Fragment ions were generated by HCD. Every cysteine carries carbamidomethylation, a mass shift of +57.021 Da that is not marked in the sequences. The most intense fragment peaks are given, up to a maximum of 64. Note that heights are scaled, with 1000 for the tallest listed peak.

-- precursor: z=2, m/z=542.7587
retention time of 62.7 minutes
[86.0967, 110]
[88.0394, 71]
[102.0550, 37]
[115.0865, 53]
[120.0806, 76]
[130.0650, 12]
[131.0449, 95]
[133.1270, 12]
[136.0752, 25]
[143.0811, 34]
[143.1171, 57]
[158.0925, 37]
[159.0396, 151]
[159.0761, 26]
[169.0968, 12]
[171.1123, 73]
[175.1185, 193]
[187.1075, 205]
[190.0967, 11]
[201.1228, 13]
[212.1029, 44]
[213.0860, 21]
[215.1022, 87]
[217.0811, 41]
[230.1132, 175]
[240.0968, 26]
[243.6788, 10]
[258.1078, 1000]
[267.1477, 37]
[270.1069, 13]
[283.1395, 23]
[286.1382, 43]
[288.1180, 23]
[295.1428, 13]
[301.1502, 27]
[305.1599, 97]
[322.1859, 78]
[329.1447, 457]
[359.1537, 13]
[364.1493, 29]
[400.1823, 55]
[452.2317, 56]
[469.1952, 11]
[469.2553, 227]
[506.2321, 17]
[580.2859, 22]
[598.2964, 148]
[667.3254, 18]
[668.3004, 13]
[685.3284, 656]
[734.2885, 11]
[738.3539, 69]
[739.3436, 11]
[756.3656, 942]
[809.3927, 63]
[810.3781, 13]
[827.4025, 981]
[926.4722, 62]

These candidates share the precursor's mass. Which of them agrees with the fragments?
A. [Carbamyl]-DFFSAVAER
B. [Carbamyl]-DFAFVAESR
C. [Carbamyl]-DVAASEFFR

C, that is, [Carbamyl]-DVAASEFFR. Matches (b and y ions) = 3 for A, 3 for B and 12 for C.

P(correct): 99%
Assigned peaks: 88.0394 (Imm-D), 102.0550 (Imm-E), 115.0865 (int AA-CO), 120.0806 (Imm-F), 131.0449 (a1), 143.0811 (int AA), 143.1171 (int VA-CO), 158.0925 (y1-NH3), 159.0396 (b1), 159.0761 (int AS), 171.1123 (int VA), 175.1185 (y1), 217.0811 (int SE), 230.1132 (a2), 240.0968 (b2-H2O), 258.1078 (b2), 267.1477 (int FF-CO), 270.1069 (int ASE-H2O), 288.1180 (int ASE), 295.1428 (int FF), 301.1502 (a3), 305.1599 (y2-NH3), 322.1859 (y2), 329.1447 (b3), 359.1537 (int AASE), 364.1493 (int SEF), 400.1823 (b4), 452.2317 (y3-NH3), 469.2553 (y3), 580.2859 (y4-H2O), 598.2964 (y4), 668.3004 (y5-NH3), 685.3284 (y5), 738.3539 (y6-H2O), 739.3436 (y6-NH3), 756.3656 (y6), 809.3927 (y7-H2O), 810.3781 (y7-NH3), 827.4025 (y7), 926.4722 (y8)